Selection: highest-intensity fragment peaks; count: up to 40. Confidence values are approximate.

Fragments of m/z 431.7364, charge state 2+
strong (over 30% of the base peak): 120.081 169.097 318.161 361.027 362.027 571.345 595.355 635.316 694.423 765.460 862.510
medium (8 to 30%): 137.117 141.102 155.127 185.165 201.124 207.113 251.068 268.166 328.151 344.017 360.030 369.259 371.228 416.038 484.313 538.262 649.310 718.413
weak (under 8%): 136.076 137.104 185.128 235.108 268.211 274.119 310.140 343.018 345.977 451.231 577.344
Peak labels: 185.128 (y1 +R(+10.01)) | 371.228 (y3 +SV) | 484.313 (y4 +L) | 571.345 (y5 +S) | 718.413 (y6 +F) | 274.119 (b3-H2O) | 120.081 (imm(F))
Peptide: GSFSLSVR(+10.01)
ID confidence: 0.99
Alternatives: -
Mods: a heavy SILAC label on R8; Chemical formula: C31[13C]6H61N7[15N]4O12; Theoretical neutral mass: 861.4584 Da; Error: -0.2 ppm; Matched intensity: 22%; Order not fixed by the main ion series: G1-S2, S6-V7

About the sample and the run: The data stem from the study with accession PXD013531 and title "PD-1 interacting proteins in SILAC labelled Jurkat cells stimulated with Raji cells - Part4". The sample is from Homo sapiens. Conditions of this sample: strain: Jurkat T cells with heavy-labelled Raji B cells; material: PD-1-OST affinity-purified complexes from cell lysate; extract: Strep-Tactin affinity purification. Proteolytic enzyme: trypsin. Spectra were acquired on Orbitrap Fusion Lumos. The software merged each recognised isotope cluster into one peak at charge 1.